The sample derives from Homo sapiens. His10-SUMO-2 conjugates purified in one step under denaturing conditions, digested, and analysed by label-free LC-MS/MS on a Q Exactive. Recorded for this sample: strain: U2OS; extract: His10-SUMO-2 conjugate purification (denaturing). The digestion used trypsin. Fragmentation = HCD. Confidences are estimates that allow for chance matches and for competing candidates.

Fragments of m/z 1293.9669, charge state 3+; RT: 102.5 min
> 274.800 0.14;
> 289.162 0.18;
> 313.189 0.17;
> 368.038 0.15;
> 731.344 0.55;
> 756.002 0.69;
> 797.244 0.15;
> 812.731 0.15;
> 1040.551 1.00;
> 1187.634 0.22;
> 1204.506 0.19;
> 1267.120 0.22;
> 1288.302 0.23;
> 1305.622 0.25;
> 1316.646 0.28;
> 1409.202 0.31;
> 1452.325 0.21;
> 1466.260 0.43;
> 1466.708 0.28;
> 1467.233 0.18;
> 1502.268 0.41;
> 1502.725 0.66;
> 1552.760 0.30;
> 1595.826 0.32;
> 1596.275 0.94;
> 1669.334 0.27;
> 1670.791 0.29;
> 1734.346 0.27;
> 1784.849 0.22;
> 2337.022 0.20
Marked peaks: y2 at 289.162, y6 at 731.344, y9 at 1040.551, y10 at 1187.634, y11 at 1316.646, y23^2 at 1267.120, y26^2 at 1409.202, y27^2 at 1466.708, y29^2 at 1552.760, y30^2 at 1596.275, b4 at 313.189, p-NH3^3 at 1288.302
Proposed peptide: AGIATQFSTAN[Deamidated]GQVNLRGPGTSAEFSEFPLVNVNDNR, 90%
Calculated monoisotopic mass: 3878.8824 Da
Precursor mass error: -0.9 ppm
Order not fixed by the main ion series: A1-A4, T5-F7, T9-A10, G12-V14, N15-S26, P29-V31, N32-D35, N36-R37